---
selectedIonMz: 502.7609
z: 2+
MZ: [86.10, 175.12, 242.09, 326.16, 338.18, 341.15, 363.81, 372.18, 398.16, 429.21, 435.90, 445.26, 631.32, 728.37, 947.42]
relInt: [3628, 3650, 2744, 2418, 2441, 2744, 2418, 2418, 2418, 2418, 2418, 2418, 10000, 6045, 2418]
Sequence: IYPGENVGR, 99%
Modifications: none
Elemental formula: C44H69N13O14
Calculated monoisotopic mass: 1003.5087 Da
Mass error: -1.4 ppm
Intensity explained: 51%
Backbone bonds with an ion: 4 of 8
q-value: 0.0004
Source protein: Large ribosomal subunit protein bL27 (rpmA, P05657)
Taxon: Bacillus subtilis
Labelled peaks: 631.32 y6, 728.37 y7, 175.12 y1, 86.10 imm. L/I, 445.26 y4

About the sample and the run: Sample origin: Bacillus subtilis. Conditions of this sample: extract: phosphopeptide enrichment. Cleaved with trypsin. The instrument used was TripleTOF 5600.